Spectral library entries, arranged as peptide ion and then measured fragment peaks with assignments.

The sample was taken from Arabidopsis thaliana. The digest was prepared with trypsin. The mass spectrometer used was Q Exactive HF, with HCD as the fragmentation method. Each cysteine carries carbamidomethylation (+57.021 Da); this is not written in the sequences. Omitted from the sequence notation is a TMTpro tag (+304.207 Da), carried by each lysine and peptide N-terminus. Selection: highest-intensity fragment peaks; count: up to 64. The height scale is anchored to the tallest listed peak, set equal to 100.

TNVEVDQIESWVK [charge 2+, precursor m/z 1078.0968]
451.32 , 100 y1 / 748.41 , 67 b4 / 962.51 , 49 b6
550.39 , 44 y2 / 1090.57 , 39 b7 / 230.17 , 39
520.30 , 36 b2 / 619.37 , 35 b3 / 823.50 , 34 y4
847.48 , 32 b5 / 406.26 , 27 b1 / 736.47 , 24 y3
305.21 , 23 tag ion / 952.54 , 22 y5 / 591.38 , 21 a3
1203.65 , 18 b8 / 1332.69 , 17 b9 / 159.09 , 12 immonium W
2000.08 , 11 / 1419.73 , 10 b10 / 232.18 , 10
1065.62 , 10 y6 / 1193.68 , 10 y7 / 720.42 , 9 a4
1308.71 , 9 y8 / 1401.71 , 8 b10-H2O / 979.53 , 7
388.28 , 7 / 1999.07 , 7 / 1062.57 , 7 a7
343.16 , 7 internal-NVE / 1176.66 , 6 y7-NH3 / 819.49 , 6 a5
450.32 , 6 / 1175.67 , 5 y7-H2O / 244.09 , 5 internal-DQ
378.27 , 5 a1 / 934.53 , 5 y5-H2O / 424.24 , 4
747.41 , 4 / 492.31 , 4 a2 / 362.24 , 4
1587.79 , 4 b11-H2O / 1996.06 , 4 / 1407.78 , 4 y9
1704.87 , 3 b12 / 173.15 , 3 / 1536.82 , 3 y10
502.29 , 3 b2-H2O / 961.51 , 3 / 451.35 , 3
248.19 , 3 / 519.30 , 3 / 521.30 , 3
374.71 , 3 / 1577.81 , 3 / 1069.09 , 3 parent-H2O^2+
1995.06 , 3 / 178.17 , 3 / 945.49 , 3 b6-NH3
1089.56 , 3 / 944.50 , 3 b6-H2O / 549.39 , 2
423.29 , 2
Match confidence: 0.99

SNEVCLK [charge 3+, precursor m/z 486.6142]
451.32 , 100 y1 / 635.33 , 100 b3 / 136.08 , 44
506.29 , 41 b2 / 564.40 , 37 y2 / 607.34 , 32 a3
305.21 , 31 tag ion / 452.25 , 26 / 230.17 , 24
724.43 , 21 y3 / 102.06 , 21 immonium E / 175.12 , 21
666.34 , 20 / 663.36 , 19 / 246.13 , 17
800.52 , 15 / 734.40 , 15 b4 / 392.25 , 15 b1
272.17 , 12 / 730.34 , 11 / 262.15 , 11
799.52 , 10 / 169.10 , 10 / 388.29 , 9
120.08 , 9 / 101.07 , 8 / 706.40 , 8 a4
798.52 , 7 / 158.09 , 7 / 442.28 , 7
388.25 , 6 / 803.42 , 6 / 555.30 , 6
634.33 , 6 / 374.24 , 6 / 418.30 , 5
615.31 , 5 / 110.07 , 5 / 180.63 , 5
232.18 , 5 / 336.19 , 5 / 816.45 , 5
478.30 , 5 a2 / 116.02 , 5 / 141.10 , 5
815.45 , 5 / 183.11 , 5 / 450.32 , 5
488.28 , 4 b2-H2O / 183.15 , 4 / 606.34 , 4
229.10 , 4 / 201.12 , 4 / 796.51 , 4
171.12 , 4 / 420.24 , 4 / 279.10 , 4
323.23 , 4 / 814.44 , 4 / 155.12 , 4
112.09 , 3 / 637.39 , 3 / 376.25 , 3
333.67 , 3
Match confidence: 0.98

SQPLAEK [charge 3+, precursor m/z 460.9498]
520.31 , 100 b2 / 175.12 , 60 / 766.45 , 52
765.45 , 37 / 305.21 , 32 tag ion / 274.19 , 32
451.32 , 31 y1 / 764.44 , 28 / 508.34 , 22
418.30 , 22 / 651.40 , 21 y3 / 762.44 , 20
392.25 , 20 b1 / 230.17 , 19 / 376.25 , 18
761.44 , 16 / 388.29 , 15 / 580.36 , 15 y2
183.15 , 14 / 502.30 , 13 b2-H2O / 158.09 , 12
492.31 , 11 a2 / 531.38 , 11 / 749.43 , 10
102.06 , 10 immonium E / 200.10 , 9 / 228.10 , 8
409.27 , 8 / 489.34 , 8 / 374.24 , 8 y4-NH3^2+
374.17 , 8 / 112.09 , 7 / 618.41 , 7
391.26 , 7 / 113.07 , 7 / 648.33 , 6
116.07 , 6 / 110.07 , 6 / 390.30 , 6
748.42 , 6 / 251.65 , 6 / 159.09 , 6
183.08 , 5 / 436.26 , 5 / 519.30 , 5
217.08 , 5 / 692.41 , 5 / 287.13 , 5
562.35 , 5 y2-H2O / 744.41 , 5 / 210.09 , 5
487.25 , 5 / 237.65 , 4 / 232.18 , 4
115.09 , 4 / 600.40 , 4 / 269.12 , 4
694.42 , 4 / 211.14 , 4 / 391.19 , 4
447.32 , 4 / 504.28 , 4 / 141.07 , 4
173.09 , 4
Match confidence: 0.99

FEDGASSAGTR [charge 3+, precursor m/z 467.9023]
534.28 , 100 / 451.32 , 35 / 120.08 , 28 immonium F
102.06 , 25 immonium E / 175.12 , 20 y1 / 305.21 , 18 tag ion
545.29 , 18 / 419.26 , 15 / 625.38 , 14
544.28 , 14 / 647.37 , 14 / 538.35 , 13
452.28 , 13 b1 / 335.23 , 13 / 578.29 , 12 y6
230.17 , 12 / 753.37 , 11 b4 / 404.23 , 10 y4
333.19 , 9 y3 / 491.26 , 9 y5 / 205.10 , 8
581.33 , 8 b2 / 616.32 , 7 / 158.09 , 6 y1-NH3
147.08 , 6 / 696.35 , 6 b3 / 674.36 , 5
388.29 , 5 / 786.43 , 5 / 615.32 , 4
424.29 , 4 a1 / 619.37 , 4 / 533.28 , 4
462.30 , 4 / 318.18 , 4 / 447.23 , 4
754.44 , 4 / 143.14 , 4 / 776.41 , 4
434.26 , 4 / 199.07 , 4 / 233.16 , 3
112.09 , 3 immonium R-NH3 / 461.30 , 3 / 110.07 , 3
177.10 , 3 / 175.07 , 3 / 136.08 , 3
272.65 , 3 / 159.08 , 3 / 618.38 , 3
115.09 , 3 / 736.42 , 3 / 116.07 , 3
194.65 , 3 / 169.10 , 2 / 117.11 , 2
440.28 , 2 / 269.68 , 2 / 157.06 , 2
181.06 , 2 / 528.26 , 2 / 171.11 , 2
316.16 , 2 y3-NH3
Match confidence: 0.99

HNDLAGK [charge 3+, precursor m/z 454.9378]
336.18 , 100 b3^2+ / 442.27 , 63 b1 / 207.64 , 43
221.64 , 34 b1^2+ / 278.66 , 32 b2^2+ / 110.07 , 31 immonium H
508.34 , 28 y2 / 579.38 , 22 y3 / 305.21 , 20 tag ion
327.66 , 20 b3-NH3^2+ / 414.28 , 19 a1 / 451.32 , 18 y1
230.17 , 13 / 671.34 , 10 b3 / 434.26 , 6
300.18 , 6 / 335.67 , 6 / 230.08 , 6 internal-ND
533.33 , 5 / 291.67 , 5 / 183.15 , 4
388.29 , 4 / 664.37 , 4 / 264.66 , 4
609.39 , 4 / 441.27 , 4 / 248.19 , 4
175.12 , 3 / 556.32 , 3 b2 / 207.14 , 3
370.21 , 3 / 327.17 , 3 b3-H2O^2+ / 102.06 , 3
232.18 , 3 / 692.46 , 3 y4 / 680.42 , 3
378.72 , 2 / 342.70 , 2 / 201.12 , 2
361.20 , 2 / 565.36 , 2 / 369.71 , 2
418.30 , 2 / 112.11 , 2 / 654.32 , 2 b3-NH3
202.08 , 2 internal-ND-CO / 230.15 , 2 / 552.37 , 2
158.09 , 2 / 365.23 , 2 / 516.22 , 2
367.14 , 2 / 507.34 , 2 / 336.16 , 2
515.22 , 2 / 256.15 , 2 / 173.15 , 2
252.11 , 2 / 221.14 , 2 / 505.33 , 2
278.16 , 1 / 116.07 , 1 / 151.10 , 1
219.36 , 1
Match confidence: 0.99